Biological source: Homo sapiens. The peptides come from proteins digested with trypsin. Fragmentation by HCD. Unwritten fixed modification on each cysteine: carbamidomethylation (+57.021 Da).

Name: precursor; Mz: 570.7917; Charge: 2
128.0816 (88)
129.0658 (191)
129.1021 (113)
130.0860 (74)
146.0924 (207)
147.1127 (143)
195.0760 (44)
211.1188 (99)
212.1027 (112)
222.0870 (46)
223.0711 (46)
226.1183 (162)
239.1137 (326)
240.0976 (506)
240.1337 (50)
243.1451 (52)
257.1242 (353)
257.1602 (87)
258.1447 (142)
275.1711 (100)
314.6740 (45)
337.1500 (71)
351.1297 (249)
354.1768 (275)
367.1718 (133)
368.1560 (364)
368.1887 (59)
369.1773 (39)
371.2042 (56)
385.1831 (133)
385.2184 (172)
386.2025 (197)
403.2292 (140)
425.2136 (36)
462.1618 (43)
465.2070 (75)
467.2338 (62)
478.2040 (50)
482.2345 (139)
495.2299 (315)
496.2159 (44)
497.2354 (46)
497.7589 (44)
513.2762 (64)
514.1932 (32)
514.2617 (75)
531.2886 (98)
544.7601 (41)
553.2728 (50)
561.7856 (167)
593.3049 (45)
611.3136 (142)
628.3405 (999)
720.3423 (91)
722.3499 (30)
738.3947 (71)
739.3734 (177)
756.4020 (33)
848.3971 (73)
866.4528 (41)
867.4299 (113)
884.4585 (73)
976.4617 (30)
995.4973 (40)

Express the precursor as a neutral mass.
1139.569 Da, found by subtracting 1.00728 from the m/z and multiplying the difference by 2.

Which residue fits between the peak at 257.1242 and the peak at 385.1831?
gap=128.0589; residue=glutamine (Q); residue mass=128.0586

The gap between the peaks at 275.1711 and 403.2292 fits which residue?
Between the peaks lies a gap of 128.0581, matching glutamine (Q), for which the residue mass is 128.0586.

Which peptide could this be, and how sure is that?
QQQQPQQQK, almost certain

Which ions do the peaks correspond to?
y5 628.3405
b2-NH3 240.0976
b3-NH3 368.1560
b2 257.1242
b2-H2O 239.1137
b4-H2O 495.2299
internal-QQP 354.1768
y3-NH3 386.2025
y6-NH3 739.3734
y3-H2O 385.2184
p-H2O^2 561.7856
internal-QP 226.1183
y1 147.1127
y5-NH3 611.3136
y2-NH3 258.1447
y3 403.2292
internal-QQQP 482.2345
b3 385.1831
b3-H2O 367.1718
y7-NH3 867.4299
y1-H2O 129.1021
y2 275.1711
y4 531.2886
b6-H2O 720.3423
y2-H2O 257.1602
y4-NH3 514.2617
y1-NH3 130.0860
y7 884.4585
b7-H2O 848.3971
y4-H2O 513.2762
y5^2 314.6740
b4-NH3 496.2159
y8-NH3 995.4973
y6 756.4020
b8-H2O 976.4617

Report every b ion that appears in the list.
b2 and b3.

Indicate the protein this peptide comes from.
cGMP-specific 3',5'-cyclic phosphodiesterase (PDE5A, O76074), residues 13 to 21.

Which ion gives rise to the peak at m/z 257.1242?
Ion b2 is the peak at m/z 257.1242: the first 2 residues (QQ), charge 1+.

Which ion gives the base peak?
Identity of m/z 628.3405: y5 - the last 5 residues (PQQQK), charge 1+.